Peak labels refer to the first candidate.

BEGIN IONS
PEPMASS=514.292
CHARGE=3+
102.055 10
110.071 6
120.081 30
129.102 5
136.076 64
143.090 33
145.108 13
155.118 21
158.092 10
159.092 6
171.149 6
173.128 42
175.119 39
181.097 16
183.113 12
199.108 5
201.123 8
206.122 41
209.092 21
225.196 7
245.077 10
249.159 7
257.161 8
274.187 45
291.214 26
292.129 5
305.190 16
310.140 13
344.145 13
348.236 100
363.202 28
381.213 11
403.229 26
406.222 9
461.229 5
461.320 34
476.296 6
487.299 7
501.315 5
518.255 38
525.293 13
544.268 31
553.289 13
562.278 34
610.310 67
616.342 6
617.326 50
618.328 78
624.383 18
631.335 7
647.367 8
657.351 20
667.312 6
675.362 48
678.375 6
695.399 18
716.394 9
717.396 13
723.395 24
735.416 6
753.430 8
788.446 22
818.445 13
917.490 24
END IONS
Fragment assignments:
y1	291.214
y2	348.236
y3	461.320
y4	624.383
y5	753.430
b3	461.229
b4	562.278
b5	675.362
b6	788.446
b7	917.490
y1-NH3	274.187
y5-H2O	735.416
b4-H2O	544.268
b5-H2O	657.351
a5	647.367
Imm-E	102.055
Imm-Y	136.076
cleaved tag	145.108
First choice: (itraq4)-VC(cam)GTLLEYLGK(itraq4)
Match confidence: 99%
Modifications: an iTRAQ 4-plex tag on the N-terminus, carbamidomethylation on C2 and an iTRAQ 4-plex tag on K11; Molecular formula: C64[13C]6H117N15[15N]2O19S; Intensity explained: 38%; Bonds covered: 8 of 10; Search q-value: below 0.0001; Protein: SPRY domain containing 3 (Spryd3, E9Q9B3); Position in protein: 228-238; Protein's organism: Mus musculus

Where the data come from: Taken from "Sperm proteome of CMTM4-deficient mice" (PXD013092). Sample source (organism): Mus musculus. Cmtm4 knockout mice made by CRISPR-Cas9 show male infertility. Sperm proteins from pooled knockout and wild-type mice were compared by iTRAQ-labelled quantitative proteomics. Sample conditions: material: sperm; itraq mix: Cmtm4 knockout and wild type. Protease used: trypsin. The instrument used was Q Exactive.